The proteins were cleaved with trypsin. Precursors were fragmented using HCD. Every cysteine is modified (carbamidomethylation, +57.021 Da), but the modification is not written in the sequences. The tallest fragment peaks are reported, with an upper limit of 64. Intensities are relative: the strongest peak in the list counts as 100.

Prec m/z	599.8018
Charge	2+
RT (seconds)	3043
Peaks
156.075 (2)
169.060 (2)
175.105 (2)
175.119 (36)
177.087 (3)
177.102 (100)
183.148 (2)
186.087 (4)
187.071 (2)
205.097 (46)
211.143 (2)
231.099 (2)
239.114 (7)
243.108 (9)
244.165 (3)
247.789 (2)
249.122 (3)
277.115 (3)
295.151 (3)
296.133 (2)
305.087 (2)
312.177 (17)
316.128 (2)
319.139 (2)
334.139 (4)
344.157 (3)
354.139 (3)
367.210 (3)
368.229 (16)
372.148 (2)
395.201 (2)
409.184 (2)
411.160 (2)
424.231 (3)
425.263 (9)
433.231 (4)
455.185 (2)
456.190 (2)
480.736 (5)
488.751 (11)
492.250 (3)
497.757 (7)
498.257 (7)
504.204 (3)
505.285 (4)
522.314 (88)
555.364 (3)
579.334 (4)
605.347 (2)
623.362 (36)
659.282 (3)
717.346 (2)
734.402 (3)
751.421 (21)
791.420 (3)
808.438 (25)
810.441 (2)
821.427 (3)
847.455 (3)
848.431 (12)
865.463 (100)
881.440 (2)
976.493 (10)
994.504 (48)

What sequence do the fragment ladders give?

The neutral mass calculated from the precursor m/z 599.8018 and charge 2+ is 1197.589 Da.

The y ions, taken from the C-terminus, build up from water plus a proton (19.018):
y1 175.119: +156.101 = R
y2 312.177: +137.058 = H
y3 425.263: +113.086 = L/I
y4 522.314: +97.051 = P
y5 623.362: +101.048 = T
y6 751.421: +128.059 = Q
y7 808.438: +57.017 = G
y8 865.463: +57.025 = G
y9 994.504: +129.041 = E
Last y ion to whole peptide (MH+): 204.09 = a gap, perhaps F + G

b series, read from the N-terminus, starting from a proton (1.007):
b2 205.097: +204.090 = a gap, perhaps F + G
b3 334.139: +129.042 = E

So far the sequence reads (204.090 Da)EGGQTPLHR, with masses in place of the unread parts. L is written for L/I.

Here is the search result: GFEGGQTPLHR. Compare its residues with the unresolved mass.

Gap 204.090 -> GF (204.090)
Whole peptide: calculated 1197.589 Da, measured 1197.589.

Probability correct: 0.99
Peak annotations: 175.119 y1; 312.177 y2; 425.263 y3; 522.314 y4; 623.362 y5; 751.421 y6; 808.438 y7; 865.463 y8; 433.231 y8(2+); 994.504 y9; 497.757 y9(2+); 205.097 b2; 334.139 b3; 295.151 y2-NH3; 505.285 y4-NH3; 605.347 y5-H2O; 734.402 y6-NH3; 367.210 y6-H2O(2+); 791.420 y7-NH3; 847.455 y8-H2O; 848.431 y8-NH3; 424.231 y8-H2O(2+); 976.493 y9-H2O; 488.751 y9-H2O(2+); 316.128 b3-H2O; 659.282 b7-H2O; 177.102 a2; 169.060 internal EG-H2O; 183.148 internal PL-CO; 186.087 internal GQ; 187.071 internal EG; 211.143 internal PL; 243.108 internal GGQ; 344.157 internal GGQT; 372.148 internal EGGQ; 498.257 y9(2+) isotope